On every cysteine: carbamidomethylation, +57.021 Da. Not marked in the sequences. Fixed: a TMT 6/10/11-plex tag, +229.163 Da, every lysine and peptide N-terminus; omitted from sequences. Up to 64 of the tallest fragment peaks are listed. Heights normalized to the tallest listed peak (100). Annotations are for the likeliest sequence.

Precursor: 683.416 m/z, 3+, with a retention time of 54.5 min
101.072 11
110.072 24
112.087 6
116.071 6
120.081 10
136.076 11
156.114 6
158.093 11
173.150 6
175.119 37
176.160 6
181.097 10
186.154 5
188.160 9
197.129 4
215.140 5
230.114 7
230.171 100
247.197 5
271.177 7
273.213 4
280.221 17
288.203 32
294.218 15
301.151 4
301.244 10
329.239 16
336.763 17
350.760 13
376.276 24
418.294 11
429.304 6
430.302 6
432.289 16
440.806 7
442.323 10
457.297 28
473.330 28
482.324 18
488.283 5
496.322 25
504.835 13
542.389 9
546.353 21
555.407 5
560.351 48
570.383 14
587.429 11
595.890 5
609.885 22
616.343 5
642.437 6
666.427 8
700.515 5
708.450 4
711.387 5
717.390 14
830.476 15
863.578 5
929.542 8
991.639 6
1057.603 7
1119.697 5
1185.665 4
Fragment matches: 230.171 (tag ion) | 560.351 (b5++) | 175.119 (y1) | 288.203 (y2) | 496.322 (b4++) | 609.885 (b6++) | 432.289 (b3++) | 830.476 (y7) | 294.218 (b1++) | 717.390 (y6) | 350.760 (b2++) | 587.429 (b1) | 158.093 (y1-NH3) | 136.076 (immonium Y) | 101.072 (immonium Q) | 929.542 (y8) | 666.427 (b7++) | 230.114 (TQ internal) | 271.177 (y2-NH3) | 1057.603 (y9) | 112.087 (immonium R-NH3) | 991.639 (b4) | 616.343 (y5) | 488.283 (y4) | 700.515 (b2) | 215.140 (LT internal) | 1119.697 (b5) | 863.578 (b3) | 197.129 (LT-H2O internal) | 1185.665 (y10) | 301.151 (TQA internal)
Possible peptides:
  KLYQQVLTQAELR	99%
Molecular formula: C87[13C]8H160N22[15N]2O25; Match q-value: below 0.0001; Species: Mus musculus; Observed mass: 2047.226 Da

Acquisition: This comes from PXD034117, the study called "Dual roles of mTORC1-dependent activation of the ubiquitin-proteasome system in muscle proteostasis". The sample analysed here came from Mus musculus. Conditions of this sample: material: skeletal muscle. Proteins were cut into peptides with trypsin. The data come from Q Exactive HF.